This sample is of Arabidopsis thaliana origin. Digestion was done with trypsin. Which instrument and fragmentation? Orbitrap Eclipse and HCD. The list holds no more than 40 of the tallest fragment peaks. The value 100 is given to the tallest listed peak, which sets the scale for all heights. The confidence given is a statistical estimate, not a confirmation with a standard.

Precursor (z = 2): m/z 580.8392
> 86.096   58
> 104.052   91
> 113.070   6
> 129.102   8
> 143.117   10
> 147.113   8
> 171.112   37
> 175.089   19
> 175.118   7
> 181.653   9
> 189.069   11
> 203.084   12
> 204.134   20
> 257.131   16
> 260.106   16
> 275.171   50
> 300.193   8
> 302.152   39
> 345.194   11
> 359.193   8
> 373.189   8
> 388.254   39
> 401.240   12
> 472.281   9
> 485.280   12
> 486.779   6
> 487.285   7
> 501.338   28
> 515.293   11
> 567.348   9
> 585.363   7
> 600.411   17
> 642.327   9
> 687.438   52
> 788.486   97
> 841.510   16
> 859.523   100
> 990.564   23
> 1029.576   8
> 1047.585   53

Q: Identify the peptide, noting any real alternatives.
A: LGMATSVIIAGK (0.99)

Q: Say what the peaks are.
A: immonium L/I 86.096, immonium M 104.052, y1-18 129.102, a2 143.117, y1 147.113, b2 171.112, int(MA-28) 175.089, int(GM) 189.069, int(MA) 203.084, y2 204.134, int(GMA) 260.106, y3 275.171, int(SVI) 300.193, b3 302.152, a4 345.194, int(ATSV) 359.193, b4 373.189, y4 388.254, int(TSVI) 401.240, y10-18^2 486.779, y10-18^2 iso1 487.285, y5 501.338, y11-18^2 515.293, y6 600.411, b7-18 642.327, y7 687.438, y8 788.486, y9-18 841.510, y9 859.523, y10 990.564, y11-18 1029.576, y11 1047.585

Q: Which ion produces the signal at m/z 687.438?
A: The peak at m/z 687.438 is the ion y7, which here means the last 7 residues (SVIIAGK), charge 1+.

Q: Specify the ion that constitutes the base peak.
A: m/z 859.523 corresponds to y9, i.e. the last 9 residues (ATSVIIAGK), charge 1+.